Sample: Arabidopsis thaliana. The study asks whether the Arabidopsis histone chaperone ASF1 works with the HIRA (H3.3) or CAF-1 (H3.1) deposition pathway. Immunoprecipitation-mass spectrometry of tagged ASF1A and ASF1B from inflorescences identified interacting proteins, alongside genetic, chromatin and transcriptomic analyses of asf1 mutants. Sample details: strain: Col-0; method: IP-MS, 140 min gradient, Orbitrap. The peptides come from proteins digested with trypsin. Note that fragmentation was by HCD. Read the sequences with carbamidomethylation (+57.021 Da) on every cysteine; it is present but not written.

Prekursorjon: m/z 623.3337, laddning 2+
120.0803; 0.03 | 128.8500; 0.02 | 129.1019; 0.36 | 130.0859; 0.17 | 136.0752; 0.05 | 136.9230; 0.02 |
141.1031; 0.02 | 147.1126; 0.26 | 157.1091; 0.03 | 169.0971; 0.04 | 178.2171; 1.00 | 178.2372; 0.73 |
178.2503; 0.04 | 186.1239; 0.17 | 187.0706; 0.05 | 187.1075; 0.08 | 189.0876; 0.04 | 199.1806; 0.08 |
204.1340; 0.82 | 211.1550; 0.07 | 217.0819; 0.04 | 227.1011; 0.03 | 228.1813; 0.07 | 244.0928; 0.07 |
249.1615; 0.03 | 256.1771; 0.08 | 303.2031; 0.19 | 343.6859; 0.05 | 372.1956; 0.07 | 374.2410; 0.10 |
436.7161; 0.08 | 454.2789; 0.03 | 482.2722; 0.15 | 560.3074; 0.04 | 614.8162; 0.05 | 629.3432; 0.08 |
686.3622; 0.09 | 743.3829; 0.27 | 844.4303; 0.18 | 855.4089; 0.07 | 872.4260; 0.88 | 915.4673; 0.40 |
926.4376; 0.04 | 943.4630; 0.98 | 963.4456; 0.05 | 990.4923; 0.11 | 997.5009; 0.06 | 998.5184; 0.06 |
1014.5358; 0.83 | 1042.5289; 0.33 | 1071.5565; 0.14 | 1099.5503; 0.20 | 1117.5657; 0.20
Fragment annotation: 943.4630 is b9+, 872.4260 is b8+, 1014.5358 is a10+, 204.1340 is y2+, 915.4673 is a9+, 129.1019 is y1-H2O+, 1042.5289 is b10+, 743.3829 is b7+, 147.1126 is y1+, 1099.5503 is b11+, 303.2031 is y3+, 844.4303 is a8+, 186.1239 is y2-H2O+, 130.0859 is y1-NH3+, 482.2722 is b4+, 1071.5565 is y11-H2O+, 990.4923 is y10+, 374.2410 is y4+, 686.3622 is b6+, 629.3432 is b5+, 256.1771 is b2+, 436.7161 is b8++, 187.1075 is y2-NH3+, 372.1956 is b7++, 228.1813 is a2+, 244.0928 is int(GGE), 343.6859 is b6++, 187.0706 is int(GE), 614.8162 is parent-NH3++, 926.4376 is b9-NH3+, 560.3074 is y6+, 227.1011 is int(PE), 454.2789 is a4+, 120.0803 is imm. F
Possible peptides:
1. RVPEFGGEAVGK, firm, 99%
Molecular formula: C55H88N16O17
Precursor error: +1.2 ppm
Cleavages seen: 9 of 11
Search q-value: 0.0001
Order taken from the database: R1-V2, P3-E4